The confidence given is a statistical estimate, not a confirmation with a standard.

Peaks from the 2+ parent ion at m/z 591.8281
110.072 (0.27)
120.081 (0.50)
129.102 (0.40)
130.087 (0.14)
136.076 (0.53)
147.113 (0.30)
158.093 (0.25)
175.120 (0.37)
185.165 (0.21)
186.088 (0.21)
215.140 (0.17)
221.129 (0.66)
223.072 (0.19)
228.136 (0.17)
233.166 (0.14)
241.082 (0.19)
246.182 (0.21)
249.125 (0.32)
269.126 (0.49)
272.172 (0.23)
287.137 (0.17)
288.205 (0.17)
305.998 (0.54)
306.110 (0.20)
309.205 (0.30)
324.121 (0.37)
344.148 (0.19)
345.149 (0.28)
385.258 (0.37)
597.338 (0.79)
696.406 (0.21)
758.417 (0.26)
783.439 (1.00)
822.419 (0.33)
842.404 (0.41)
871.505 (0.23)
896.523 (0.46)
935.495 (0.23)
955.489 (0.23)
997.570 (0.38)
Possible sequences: {"NATISVPDIPR": "99%"}
Modified residues: none
Monoisotopic mass: 1181.6404 Da
Bond coverage: 8 of 10
Observed mass: 1181.642 Da
Residues whose order the peaks leave open: N1-A2, P7-D8
Ions assigned: 175.120 y1; 272.172 y2; 385.258 y3; 597.338 y5; 696.406 y6; 783.439 y7; 896.523 y8; 997.570 y9; 186.088 b2; 287.137 b3; 269.126 b3-H2O; 158.093 a2

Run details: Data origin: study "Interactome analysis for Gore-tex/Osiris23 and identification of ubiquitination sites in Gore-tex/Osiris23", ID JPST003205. Source organism: Drosophila melanogaster. Conditions of this sample: strain: Schneider 2 (S2) cells; material: cultured cells; medium: Sf-900II serum-free medium. The peptides result from digestion with trypsin.